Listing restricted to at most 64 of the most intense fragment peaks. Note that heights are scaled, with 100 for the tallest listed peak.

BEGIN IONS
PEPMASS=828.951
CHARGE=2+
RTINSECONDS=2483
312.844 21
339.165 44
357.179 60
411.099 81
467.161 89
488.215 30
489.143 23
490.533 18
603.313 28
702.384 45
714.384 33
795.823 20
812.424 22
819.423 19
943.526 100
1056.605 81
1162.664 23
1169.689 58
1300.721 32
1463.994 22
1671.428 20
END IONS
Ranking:
- EVQMLLLQVLEEGR: 0.90
Chemical formula: C72H125N19O23S
Calculated monoisotopic mass: 1655.8916 Da
Matched intensity: 61%
Observed mass: 1655.887 Da
Annotated peaks: 943.526 is y8, 1056.605 is y9, 357.179 is b3, 1169.689 is y10, 702.384 is y6, 339.165 is b3-H2O, 714.384 is b6, 1300.721 is y11, 488.215 is b4, 603.313 is y5, 812.424 is y7-H2O

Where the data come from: organism=Myxococcus xanthus. Cells with biotin 100 µM and cephalexin 35 µg/ml for 4 h; RIPA lysis, streptavidin bead enrichment, on-bead trypsin digest, C18 desalting; nanoLC C18 40 min gradient, Orbitrap Exploris 480, data-dependent acquisition. Peptides were generated by digestion with trypsin. Acquired on Orbitrap Exploris 480 with HCD.